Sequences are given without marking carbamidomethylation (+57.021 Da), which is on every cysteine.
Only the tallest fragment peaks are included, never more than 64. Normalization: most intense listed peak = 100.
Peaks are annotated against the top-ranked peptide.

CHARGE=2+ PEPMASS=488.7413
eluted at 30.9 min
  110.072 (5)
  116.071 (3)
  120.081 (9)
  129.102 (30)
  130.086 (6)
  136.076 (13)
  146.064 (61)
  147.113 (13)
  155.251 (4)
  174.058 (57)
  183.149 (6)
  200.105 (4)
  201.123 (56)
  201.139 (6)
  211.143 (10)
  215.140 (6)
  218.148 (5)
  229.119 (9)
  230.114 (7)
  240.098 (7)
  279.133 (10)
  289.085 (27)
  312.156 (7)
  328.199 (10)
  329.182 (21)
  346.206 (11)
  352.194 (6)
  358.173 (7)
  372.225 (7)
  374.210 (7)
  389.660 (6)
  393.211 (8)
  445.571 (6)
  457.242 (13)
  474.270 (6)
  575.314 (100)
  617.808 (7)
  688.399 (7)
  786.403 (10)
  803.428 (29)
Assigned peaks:
| m/z | ion |
|---|---|
| 147.113 | y1 |
| 218.148 | y2 |
| 346.206 | y3 |
| 474.270 | y4 |
| 575.314 | y5 |
| 688.399 | y6 |
| 803.428 | y7 |
| 174.058 | b1 |
| 289.085 | b2 |
| 129.102 | y1-18 |
| 130.086 | y1-17 |
| 201.123 | y2-17 |
| 328.199 | y3-18 |
| 329.182 | y3-17 |
| 457.242 | y4-17 |
| 786.403 | y7-17 |
| 393.211 | y7-18^2 |
| 146.064 | a1 |
| 200.105 | internal QA |
| 215.140 | internal LT |
| 229.119 | internal DL |
| 230.114 | internal TQ |
| 358.173 | internal TQQ |
Candidate peptides: {"(+42.01)-MDLTQQAK": "99%"}
Modifications: acetylation on the N-terminus
Formula: C40H69N11O15S
Backbone bonds with an ion: 7 of 7
Source protein: Adenosine 3'-phospho 5'-phosphosulfate transporter 2 (SLC35B3, Q9H1N7)
Residues: 1-8
Organism: Homo sapiens
Neutral mass: 975.468 Da
Order not shown by the fragments: none

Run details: The sample material stems from Homo sapiens. Cleaved with trypsin. Fragmentation type: HCD.